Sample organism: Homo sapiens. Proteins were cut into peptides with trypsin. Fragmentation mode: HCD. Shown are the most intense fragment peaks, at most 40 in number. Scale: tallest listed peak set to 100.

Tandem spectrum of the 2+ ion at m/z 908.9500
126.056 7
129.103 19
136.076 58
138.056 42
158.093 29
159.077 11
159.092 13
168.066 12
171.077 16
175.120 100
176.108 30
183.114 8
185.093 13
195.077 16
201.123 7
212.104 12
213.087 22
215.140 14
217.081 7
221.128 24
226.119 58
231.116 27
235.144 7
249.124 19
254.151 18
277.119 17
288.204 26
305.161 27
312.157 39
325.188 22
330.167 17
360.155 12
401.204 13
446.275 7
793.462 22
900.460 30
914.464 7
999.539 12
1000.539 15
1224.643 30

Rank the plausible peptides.
FTETNPQVYYQASLR, probability 99%

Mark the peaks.
y1 175.120, y2 288.204, y4 446.275, y7 900.460, y10 1224.643, b2 249.124, y1-NH3 158.093, b2-H2O 231.116, b3-H2O 360.155, a2 221.128, int. AS 159.077, int. SL-H2O 183.114, int. SL 201.123, int. NP 212.104, int. PQ 226.119, int. PQV 325.188, imm Y 136.076

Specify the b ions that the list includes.
b2.

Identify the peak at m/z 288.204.
m/z 288.204 is labelled y2, which refers to the last 2 residues (LR), charge 1+.